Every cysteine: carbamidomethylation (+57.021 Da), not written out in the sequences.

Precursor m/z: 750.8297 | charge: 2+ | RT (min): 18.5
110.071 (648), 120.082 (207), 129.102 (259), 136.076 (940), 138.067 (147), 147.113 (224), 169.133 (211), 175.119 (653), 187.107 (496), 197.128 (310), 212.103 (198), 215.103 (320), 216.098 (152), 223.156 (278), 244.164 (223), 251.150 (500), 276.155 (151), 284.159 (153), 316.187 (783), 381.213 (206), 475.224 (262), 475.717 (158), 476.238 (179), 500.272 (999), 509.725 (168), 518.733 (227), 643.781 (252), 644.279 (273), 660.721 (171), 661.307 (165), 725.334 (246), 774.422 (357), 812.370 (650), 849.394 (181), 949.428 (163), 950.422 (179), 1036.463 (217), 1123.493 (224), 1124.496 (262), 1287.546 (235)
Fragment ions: 110.07 (imm(H)), 136.08 (imm(Y)), 175.12 (y1), 187.11 (a2), 215.10 (b2), 509.73 (y8-H2O(2+)), 518.73 (y8(2+)), 643.78 (y10(2+)), 644.28 (y10(2+) isotope), 725.33 (y5), 812.37 (y6), 949.43 (y7), 1036.46 (y8), 1123.49 (y9), 1124.50 (y9 isotope)
Proposed sequence: DVYSSHSYSYHR
Probability correct: 99%
Elemental formula: C66H89N19O22 | Precursor error: +1.3 ppm | Share of listed intensity explained: 45% | Bonds covered: 7 of 11 | Precursor neutral mass: 1499.645 Da | Residues the ladder does not order: D1-V2, Y8-H11

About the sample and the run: Proteins were cut into peptides with trypsin. Fragmented by HCD.